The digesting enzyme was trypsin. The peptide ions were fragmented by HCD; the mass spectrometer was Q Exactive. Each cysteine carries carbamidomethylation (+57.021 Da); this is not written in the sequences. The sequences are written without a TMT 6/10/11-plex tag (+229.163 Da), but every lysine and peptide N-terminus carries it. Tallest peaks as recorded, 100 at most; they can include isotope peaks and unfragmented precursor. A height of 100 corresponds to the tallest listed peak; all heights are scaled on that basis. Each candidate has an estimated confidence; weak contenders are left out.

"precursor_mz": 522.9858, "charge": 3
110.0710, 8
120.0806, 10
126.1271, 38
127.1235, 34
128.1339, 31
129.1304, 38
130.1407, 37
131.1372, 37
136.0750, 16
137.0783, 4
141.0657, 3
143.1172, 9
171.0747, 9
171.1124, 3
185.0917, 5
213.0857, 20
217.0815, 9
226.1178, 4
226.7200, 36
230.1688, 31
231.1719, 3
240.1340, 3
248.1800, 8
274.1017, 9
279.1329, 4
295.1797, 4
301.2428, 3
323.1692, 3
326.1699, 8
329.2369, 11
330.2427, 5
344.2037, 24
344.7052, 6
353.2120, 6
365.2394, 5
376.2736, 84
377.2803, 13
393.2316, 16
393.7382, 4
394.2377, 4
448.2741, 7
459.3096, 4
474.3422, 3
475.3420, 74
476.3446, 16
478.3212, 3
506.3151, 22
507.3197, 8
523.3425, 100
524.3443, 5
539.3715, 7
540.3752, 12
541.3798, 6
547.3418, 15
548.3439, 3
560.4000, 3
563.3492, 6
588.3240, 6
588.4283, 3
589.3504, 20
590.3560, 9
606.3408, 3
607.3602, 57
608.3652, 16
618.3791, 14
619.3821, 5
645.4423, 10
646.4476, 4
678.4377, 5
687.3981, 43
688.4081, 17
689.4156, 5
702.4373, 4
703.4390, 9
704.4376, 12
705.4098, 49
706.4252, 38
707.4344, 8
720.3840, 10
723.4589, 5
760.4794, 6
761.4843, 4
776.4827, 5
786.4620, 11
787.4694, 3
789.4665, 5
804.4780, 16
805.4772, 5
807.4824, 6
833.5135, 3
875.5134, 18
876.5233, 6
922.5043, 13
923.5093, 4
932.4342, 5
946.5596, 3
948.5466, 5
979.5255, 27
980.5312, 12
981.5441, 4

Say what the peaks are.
[(376.2736, "y_1 +K"), (475.3420, "y_2 +V"), (588.4283, "y_3 +L"), (645.4423, "y_4 +G"), (760.4794, "y_5 +D"), (393.2316, "b_1 +Y"), (506.3151, "b_2 +L"), (607.3602, "b_3 +T"), (706.4252, "b_4 +V"), (807.4824, "b_5 +T"), (922.5043, "b_6 +D"), (979.5255, "b_7 +G"), (589.3504, "b_3-18"), (789.4665, "b_5-18"), (365.2394, "a_1"), (478.3212, "a_2"), (678.4377, "a_4"), (143.1172, "internal-GL-28"), (171.1124, "internal-GL"), (217.0815, "internal-TD"), (274.1017, "internal-TDG"), (136.0750, "immonium Y"), (230.1688, "tag ion"), (126.1271, "reporter"), (127.1235, "reporter"), (128.1339, "reporter"), (129.1304, "reporter"), (130.1407, "reporter"), (131.1372, "reporter"), (137.0783, "immonium Y+i"), (231.1719, "tag ion+i"), (377.2803, "y_1+i"), (394.2377, "b_1+i"), (476.3446, "y_2+i"), (507.3197, "b_2+i"), (590.3560, "b_3-18+i"), (608.3652, "b_3+i"), (646.4476, "y_4+i"), (707.4344, "b_4+i"), (761.4843, "y_5+i"), (923.5093, "b_6+i"), (980.5312, "b_7+i"), (981.5441, "b_7+2i")]

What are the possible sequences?
#1 YLTVTDGLVK 0.99

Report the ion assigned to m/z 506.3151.
m/z: 506.3151 | Ion: b_2 | Description: the first 2 residues (YL), charge 1+